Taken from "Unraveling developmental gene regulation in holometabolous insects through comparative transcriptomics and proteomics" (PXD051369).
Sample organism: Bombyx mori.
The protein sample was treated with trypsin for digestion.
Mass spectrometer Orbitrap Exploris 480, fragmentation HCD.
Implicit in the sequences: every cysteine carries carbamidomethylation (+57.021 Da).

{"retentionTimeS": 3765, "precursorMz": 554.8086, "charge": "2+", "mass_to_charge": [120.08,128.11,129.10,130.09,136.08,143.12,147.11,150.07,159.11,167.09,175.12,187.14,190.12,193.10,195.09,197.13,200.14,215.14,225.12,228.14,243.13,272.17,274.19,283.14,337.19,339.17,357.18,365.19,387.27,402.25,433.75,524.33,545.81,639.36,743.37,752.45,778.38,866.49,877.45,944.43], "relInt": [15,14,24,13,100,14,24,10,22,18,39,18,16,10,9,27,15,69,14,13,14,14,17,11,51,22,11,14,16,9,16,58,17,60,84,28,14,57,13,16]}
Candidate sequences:
  ELNIDHIVR [99%]
Calculated monoisotopic mass: 1107.6037 Da
Precursor mass error: -0.9 ppm
Bonds covered: 7 of 8
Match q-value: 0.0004
Organism: Bombyx mori
Observed mass: 1107.603 Da
Peaks accounted for: y1 175.12, y2 274.19, y3 387.27, y4 524.33, y5 639.36, y6 752.45, y7 866.49, y7(2+) 433.75, b2 243.13, b3 357.18, b2-18 225.12, b3-18 339.17, a2 215.14, p-18(2+) 545.81, internal LN-28 200.14, internal LN 228.14